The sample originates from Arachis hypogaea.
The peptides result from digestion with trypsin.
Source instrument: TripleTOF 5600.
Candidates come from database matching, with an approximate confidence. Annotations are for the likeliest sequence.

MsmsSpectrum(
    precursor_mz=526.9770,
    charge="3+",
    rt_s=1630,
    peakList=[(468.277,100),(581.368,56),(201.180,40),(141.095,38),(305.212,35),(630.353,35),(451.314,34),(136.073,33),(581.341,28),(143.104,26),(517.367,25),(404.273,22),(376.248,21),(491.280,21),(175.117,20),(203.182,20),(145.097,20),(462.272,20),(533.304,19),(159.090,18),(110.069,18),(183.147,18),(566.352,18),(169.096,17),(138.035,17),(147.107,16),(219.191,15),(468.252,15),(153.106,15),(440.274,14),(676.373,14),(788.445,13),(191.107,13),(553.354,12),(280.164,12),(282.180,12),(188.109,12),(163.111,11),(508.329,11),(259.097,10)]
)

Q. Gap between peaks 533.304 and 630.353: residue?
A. The gap comes to 97.049. The residue that fits is proline (P), residue mass 97.053.

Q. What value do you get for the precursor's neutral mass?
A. In daltons, 1577.909, from (m/z − 1.00728) × 3.

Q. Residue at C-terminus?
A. Residue: arginine (R).

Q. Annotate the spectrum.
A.
mz,ion
175.12,y1 +R
462.27,y4 +LSS
533.30,y5 +A
630.35,y6 +P
468.28,b1 +[iTRAQ8plex]-Y
581.37,b2 +L
491.28,y10-NH3++
440.27,a1
282.18,int. PAL
136.07,immonium Y
305.21,intact tag

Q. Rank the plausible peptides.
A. {"[iTRAQ8plex]-YLPISAPALSSR": 0.99}

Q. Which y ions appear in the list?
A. y1, y4, y5 and y6.

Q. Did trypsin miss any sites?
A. None present.

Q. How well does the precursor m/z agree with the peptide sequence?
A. Error +0.5 ppm vs. calculated m/z 526.9767.